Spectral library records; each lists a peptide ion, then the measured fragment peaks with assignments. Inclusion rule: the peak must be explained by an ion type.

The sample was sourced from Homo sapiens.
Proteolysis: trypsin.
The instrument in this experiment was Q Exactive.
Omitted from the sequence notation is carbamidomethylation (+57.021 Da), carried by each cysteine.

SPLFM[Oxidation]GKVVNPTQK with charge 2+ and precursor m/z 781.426
Mz 130.09 Int 11 y1-17; Mz 147.11 Int 38 y1; Mz 157.10 Int 38 a2; Mz 185.09 Int 54 b2; Mz 257.16 Int 31 y2-18; Mz 258.14 Int 51 y2-17; Mz 275.17 Int 23 y2; Mz 280.17 Int 28 b3-18;
Mz 298.18 Int 66 b3; Mz 417.25 Int 16 a4; Mz 445.24 Int 23 b4; Mz 473.27 Int 78 y4; Mz 587.32 Int 38 y5; Mz 600.84 Int 17 y11-64^2; Mz 632.84 Int 10 y11^2; Mz 686.38 Int 11 y6;
Mz 749.43 Int 100 parent-64^2; Mz 785.45 Int 39 y7; Mz 970.57 Int 57 y9; Mz 975.53 Int 11 b9; Mz 1025.57 Int 8 b10-64; Mz 1053.60 Int 39 y10-64; Mz 1089.57 Int 12 b10; Mz 1117.61 Int 6 y10;
Mz 1200.68 Int 7 y11-64; Mz 1264.67 Int 7 y11
Est. probability: 99%